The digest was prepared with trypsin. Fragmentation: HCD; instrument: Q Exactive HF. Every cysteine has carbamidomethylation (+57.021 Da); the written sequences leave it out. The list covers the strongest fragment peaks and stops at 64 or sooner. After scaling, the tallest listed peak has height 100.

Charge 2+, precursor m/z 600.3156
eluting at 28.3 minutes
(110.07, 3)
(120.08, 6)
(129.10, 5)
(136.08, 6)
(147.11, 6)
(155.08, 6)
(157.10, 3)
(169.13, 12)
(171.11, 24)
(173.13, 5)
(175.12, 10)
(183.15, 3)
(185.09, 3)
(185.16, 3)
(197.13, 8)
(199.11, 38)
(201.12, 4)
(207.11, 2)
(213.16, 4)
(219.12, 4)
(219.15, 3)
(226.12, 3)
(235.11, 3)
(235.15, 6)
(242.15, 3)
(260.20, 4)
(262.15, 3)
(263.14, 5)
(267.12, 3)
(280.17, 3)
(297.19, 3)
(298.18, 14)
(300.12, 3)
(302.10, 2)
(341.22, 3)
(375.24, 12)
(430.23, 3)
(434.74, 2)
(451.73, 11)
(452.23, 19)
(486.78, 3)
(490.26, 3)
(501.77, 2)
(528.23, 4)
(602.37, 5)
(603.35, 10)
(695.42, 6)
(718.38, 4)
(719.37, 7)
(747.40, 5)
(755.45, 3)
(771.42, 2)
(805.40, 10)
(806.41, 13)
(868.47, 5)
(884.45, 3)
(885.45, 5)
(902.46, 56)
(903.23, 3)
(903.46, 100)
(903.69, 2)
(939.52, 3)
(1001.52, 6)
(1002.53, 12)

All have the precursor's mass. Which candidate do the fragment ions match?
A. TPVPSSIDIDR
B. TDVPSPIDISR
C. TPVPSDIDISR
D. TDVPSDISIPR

C: TPVPSDIDISR. b and y ions matched to peaks: 8 for A, 5 for B, 12 for C and 1 for D.

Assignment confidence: 0.99
Fragment assignments:
- 175.12: y1+
- 262.15: y2+
- 375.24: y3+
- 490.26: y4+
- 603.35: y5+
- 718.38: y6+
- 805.40: y7+
- 902.46: y8+
- 451.73: y8++
- 1001.52: y9+
- 199.11: b2+
- 298.18: b3+
- 884.45: y8-H2O+
- 280.17: b3-H2O+
- 171.11: a2+
- 300.12: internal PSD
- 528.23: internal PSDID